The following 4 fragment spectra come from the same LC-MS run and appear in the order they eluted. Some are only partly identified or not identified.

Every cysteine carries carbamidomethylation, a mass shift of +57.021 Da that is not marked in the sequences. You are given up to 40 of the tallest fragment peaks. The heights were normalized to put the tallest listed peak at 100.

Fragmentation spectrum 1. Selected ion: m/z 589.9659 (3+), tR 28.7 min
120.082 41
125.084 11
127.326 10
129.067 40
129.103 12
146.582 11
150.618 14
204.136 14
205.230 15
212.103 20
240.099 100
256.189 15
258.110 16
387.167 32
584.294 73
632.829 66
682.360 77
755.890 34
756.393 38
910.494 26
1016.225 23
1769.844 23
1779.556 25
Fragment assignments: 204.136 -> y2+ +GK; 632.829 -> y10++; 682.360 -> y11++ +V; 755.890 -> y12++ +F; 258.110 -> b2+ +EQ; 129.103 -> y1-H2O+; 240.099 -> b2-H2O+; 387.167 -> b3-H2O+; 584.294 -> precursor-NH3+++; 120.082 -> imm(F); 756.393 -> y12++ M+1
Top candidate: EQFVEFRDKNRDGK - fairly confident
Calculated mass: 1766.8700 Da | Precursor mass error: +3.3 ppm | Cleavages seen: 4 of 13

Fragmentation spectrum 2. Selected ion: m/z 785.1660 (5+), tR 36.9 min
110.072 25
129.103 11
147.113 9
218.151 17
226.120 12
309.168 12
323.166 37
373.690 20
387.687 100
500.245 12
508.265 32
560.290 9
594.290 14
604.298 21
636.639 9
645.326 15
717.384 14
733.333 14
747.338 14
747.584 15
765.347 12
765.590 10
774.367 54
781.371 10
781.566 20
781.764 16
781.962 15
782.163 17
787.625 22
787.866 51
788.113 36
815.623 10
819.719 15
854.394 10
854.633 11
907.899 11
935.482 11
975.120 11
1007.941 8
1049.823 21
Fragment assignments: 147.113 -> y1+ +K; 218.151 -> y2+ +A; 604.298 -> y6+; 717.384 -> y7+ +L; 935.482 -> y9+ +AF; 594.290 -> y11++ +HD; 733.333 -> y13++ +YD; 907.899 -> y16++ +SFD; 1049.823 -> y28+++; 508.265 -> b4+; 645.326 -> b5+ +H; 323.166 -> b5++; 774.367 -> b6+ +E; 387.687 -> b6++; 500.245 -> b8++ +PQ; 560.290 -> b14+++; 636.639 -> b16+++ +ND; 129.103 -> y1-H2O+; 854.394 -> b7-NH3+; 781.371 -> precursor-H2O^5; 781.566 -> precursor-NH3^5; 226.120 -> int PQ; 110.072 -> imm(H); 781.764 -> precursor-NH3^5 M+1; 781.962 -> precursor-NH3^5 M+2; 782.163 -> precursor-NH3^5 M+3
Top candidate: DRVHHEPQLSDKVHNDAQSFDYDHDAFLGAEEAK with an M+1 precursor - leaning; DRVHHEPQLSDKVHNDAQ(+0.98)SFDYDHDAFLGAEEAK - doubtful

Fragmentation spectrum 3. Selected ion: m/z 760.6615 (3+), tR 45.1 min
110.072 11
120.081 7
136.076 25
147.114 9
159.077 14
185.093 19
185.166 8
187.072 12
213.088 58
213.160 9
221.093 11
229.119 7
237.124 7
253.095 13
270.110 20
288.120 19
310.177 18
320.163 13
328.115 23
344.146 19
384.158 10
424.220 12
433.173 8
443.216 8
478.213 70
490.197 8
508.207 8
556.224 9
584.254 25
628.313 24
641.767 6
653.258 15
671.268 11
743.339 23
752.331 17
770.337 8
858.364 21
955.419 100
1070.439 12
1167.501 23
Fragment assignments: 147.114 -> y1+ +K; 310.177 -> y2+ +Y; 424.220 -> y3+ +N; 628.313 -> y5+ +GF; 743.339 -> y6+ +D; 858.364 -> y7+ +D; 955.419 -> y8+ +P; 478.213 -> y8++; 1070.439 -> y9+ +D; 1167.501 -> y10+ +P; 584.254 -> y10++; 641.767 -> y11++ +D; 187.072 -> b2+ +N(+0.98)A; 288.120 -> b3+ +T; 508.207 -> b5+ +YG; 671.268 -> b6+ +Y; 770.337 -> b7+ +V; 270.110 -> b3-H2O+; 433.173 -> b4-H2O+; 490.197 -> b5-H2O+; 653.258 -> b6-H2O+; 752.331 -> b7-H2O+; 159.077 -> a2+; 185.093 -> int DP-CO; 185.166 -> int VL-CO; 213.088 -> int DP; 213.160 -> int VL; 221.093 -> int YG; 229.119 -> int LD; 320.163 -> int GYV; 328.115 -> int DDP; 344.146 -> int LDD; 384.158 -> int YGY; 443.216 -> int VLDD; 120.081 -> imm(F); 136.076 -> imm(Y)
Top candidate: N(+0.98)ATYGYVLDDPDPDDGFNYK - confident
Calculated mass: 2278.9542 Da | Precursor mass error: +3.7 ppm | Cleavages seen: 15 of 19

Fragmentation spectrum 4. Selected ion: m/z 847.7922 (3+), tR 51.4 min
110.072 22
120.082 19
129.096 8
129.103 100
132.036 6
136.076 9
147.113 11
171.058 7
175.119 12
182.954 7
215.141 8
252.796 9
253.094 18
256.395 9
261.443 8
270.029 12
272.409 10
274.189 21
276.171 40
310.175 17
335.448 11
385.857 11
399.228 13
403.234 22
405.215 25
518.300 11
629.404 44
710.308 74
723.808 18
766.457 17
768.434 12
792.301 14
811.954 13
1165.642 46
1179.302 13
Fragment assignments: 175.119 -> y1+ +R; 274.189 -> y2+ +V; 403.234 -> y3+ +E; 629.404 -> y5+ +LL; 766.457 -> y6+ +H; 1165.642 -> y10+; 276.171 -> b2+ +FK; 405.215 -> b3+ +E; 518.300 -> b4+ +L; 215.141 -> int TL; 110.072 -> imm(H); 120.082 -> imm(F)
Top candidate: FKELSSIDTLEINGDIHLLEVR - fairly confident
Calculated mass: 2540.3486 Da | Precursor mass error: +2.4 ppm | Cleavages seen: 9 of 21

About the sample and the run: The sample originates from Homo sapiens. The sample was digested using trypsin. The spectra were recorded with HCD fragmentation.